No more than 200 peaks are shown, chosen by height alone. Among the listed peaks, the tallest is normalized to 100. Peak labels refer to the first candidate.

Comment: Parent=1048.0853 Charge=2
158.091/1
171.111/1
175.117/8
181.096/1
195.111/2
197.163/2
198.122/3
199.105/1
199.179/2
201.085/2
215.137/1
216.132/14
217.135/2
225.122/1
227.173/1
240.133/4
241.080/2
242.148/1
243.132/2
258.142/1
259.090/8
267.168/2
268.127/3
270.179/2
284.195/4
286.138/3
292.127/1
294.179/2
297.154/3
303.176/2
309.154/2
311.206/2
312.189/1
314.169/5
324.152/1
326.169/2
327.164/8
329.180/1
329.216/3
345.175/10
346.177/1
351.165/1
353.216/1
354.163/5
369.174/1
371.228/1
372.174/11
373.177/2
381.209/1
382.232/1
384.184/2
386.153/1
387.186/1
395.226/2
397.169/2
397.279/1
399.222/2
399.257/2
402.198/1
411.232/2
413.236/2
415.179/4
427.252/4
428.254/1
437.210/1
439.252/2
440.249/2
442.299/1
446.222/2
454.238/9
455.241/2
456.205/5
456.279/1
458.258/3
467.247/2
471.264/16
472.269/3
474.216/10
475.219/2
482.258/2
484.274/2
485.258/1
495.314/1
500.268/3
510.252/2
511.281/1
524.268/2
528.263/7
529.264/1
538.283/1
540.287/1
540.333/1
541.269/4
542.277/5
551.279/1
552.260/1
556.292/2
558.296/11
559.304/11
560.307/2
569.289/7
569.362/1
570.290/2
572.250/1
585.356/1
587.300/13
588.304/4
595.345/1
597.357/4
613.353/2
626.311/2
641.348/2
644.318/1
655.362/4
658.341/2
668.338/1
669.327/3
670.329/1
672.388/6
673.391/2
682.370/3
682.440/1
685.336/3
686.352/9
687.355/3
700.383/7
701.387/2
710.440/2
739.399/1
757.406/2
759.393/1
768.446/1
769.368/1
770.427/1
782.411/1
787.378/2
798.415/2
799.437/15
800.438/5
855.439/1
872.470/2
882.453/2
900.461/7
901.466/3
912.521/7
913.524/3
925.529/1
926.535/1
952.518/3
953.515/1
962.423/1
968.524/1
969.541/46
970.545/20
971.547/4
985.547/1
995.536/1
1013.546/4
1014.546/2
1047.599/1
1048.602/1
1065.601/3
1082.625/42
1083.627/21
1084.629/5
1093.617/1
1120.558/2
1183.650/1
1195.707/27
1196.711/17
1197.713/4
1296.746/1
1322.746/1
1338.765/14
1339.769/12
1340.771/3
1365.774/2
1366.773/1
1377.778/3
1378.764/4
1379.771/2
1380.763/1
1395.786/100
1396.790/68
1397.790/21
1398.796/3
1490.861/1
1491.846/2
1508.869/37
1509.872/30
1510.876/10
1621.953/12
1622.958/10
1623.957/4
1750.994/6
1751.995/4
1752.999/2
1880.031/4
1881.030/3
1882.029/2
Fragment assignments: 158.091 [y1-NH3], 171.111 [internal-IG], 175.117 [y1], 198.122 [b2-H2O], 199.105 [b2-NH3], 199.179 [internal-LI-CO], 201.085 [internal-GE(me)], 215.137 [internal-EL-CO], 216.132 [b2], 217.135 [b2 isotope], 225.122 [internal-EL-H2O], 227.173 [internal-LI], 240.133 [internal-KE-H2O], 241.080 [internal-EE-H2O], 242.148 [internal-LQ], 243.132 [internal-EL], 258.142 [internal-KE], 259.090 [internal-EE], 284.195 [internal-LIG], 297.154 [internal-PAQ], 303.176 [y2], 314.169 [internal-IGE(me)], 327.164 [b3-H2O], 329.180 [internal-LQS], 345.175 [b3], 346.177 [b3 isotope], 354.163 [internal-EEL-H2O], 369.174 [internal-KEE-H2O], 372.174 [internal-EEL], 373.177 [internal-EEL isotope], 384.184 [internal-QSPA], 387.186 [internal-KEE], 397.279 [internal-IIGL], 413.236 [internal-ELIG], 427.252 [internal-LIGE(me)], 428.254 [internal-LIGE(me) isotope], 446.222 [a4], 454.238 [y4-NH3], 455.241 [y4-NH3 isotope], 456.205 [b4-H2O], 471.264 [y4], 472.269 [y4 isotope], 474.216 [b4], 475.219 [b4 isotope], 485.258 [internal-EELI], 500.268 [internal-KEEL], 540.287 [y5-H2O], 541.269 [y5-NH3], 558.296 [y5], 559.304 [a5], 560.307 [a5 isotope], 569.289 [b5-H2O], 570.290 [b5-H2O isotope], 587.300 [b5], 588.304 [b5 isotope], 668.338 [y6-H2O], 669.327 [y6-NH3], 670.329 [y6-NH3 isotope], 672.388 [a6], 673.391 [a6 isotope], 682.370 [b6-H2O], 686.352 [y6], 687.355 [y6 isotope], 700.383 [b6], 701.387 [b6 isotope], 739.399 [b7-H2O], 757.406 [b7], 782.411 [y7-NH3], 799.437 [y7], 800.438 [y7 isotope], 872.470 [a8], 882.453 [b8-H2O], 900.461 [b8], 901.466 [b8 isotope], 912.521 [y8], 913.524 [y8 isotope], 952.518 [y9-NH3], 953.515 [y9-NH3 isotope], 969.541 [y9], 970.545 [y9 isotope], 971.547 [y9 2nd isotope], 985.547 [a9], 995.536 [b9-H2O], 1013.546 [b9], 1014.546 [b9 isotope], 1065.601 [y10-NH3], 1082.625 [y10], 1083.627 [y10 isotope], 1084.629 [y10 2nd isotope], 1183.650 [b11], 1195.707 [y11], 1196.711 [y11 isotope], 1197.713 [y11 2nd isotope], 1338.765 [y12], 1339.769 [y12 isotope], 1340.771 [y12 2nd isotope], 1377.778 [y13-H2O], 1378.764 [y13-NH3], 1379.771 [y13-NH3 isotope], 1380.763 [y13-NH3 2nd isotope], 1395.786 [y13], 1396.790 [y13 isotope], 1397.790 [y13 2nd isotope], 1398.796 [y13 3rd isotope], 1490.861 [y14-H2O], 1491.846 [y14-NH3], 1508.869 [y14], 1509.872 [y14 isotope], 1510.876 [y14 2nd isotope], 1621.953 [y15], 1622.958 [y15 isotope], 1623.957 [y15 2nd isotope], 1750.994 [y16], 1751.995 [y16 isotope], 1752.999 [y16 2nd isotope], 1880.031 [y17], 1881.030 [y17 isotope], 1882.029 [y17 2nd isotope]
Putative IDs:
1. SKEELIGE(me)IIGLLQSPAQR | 0.90
Calculated monoisotopic mass: 2094.1685 Da
Precursor mass error: -5.9 ppm
Bonds covered: 16 of 18
From protein: Large ribosomal subunit protein uL10 (rplJ, A5FIJ1)
Organism: Flavobacterium johnsoniae

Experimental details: Sampled organism(s): Flavobacterium johnsoniae UW101. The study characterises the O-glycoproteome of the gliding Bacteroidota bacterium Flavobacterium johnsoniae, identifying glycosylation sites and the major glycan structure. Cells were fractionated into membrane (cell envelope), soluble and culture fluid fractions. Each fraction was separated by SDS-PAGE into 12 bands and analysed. The sample: strain: UW101; material: soluble fraction; extract: SDS-PAGE gel bands, trypsin digest. Protease: trypsin. Acquisition instrument: Orbitrap Fusion Lumos.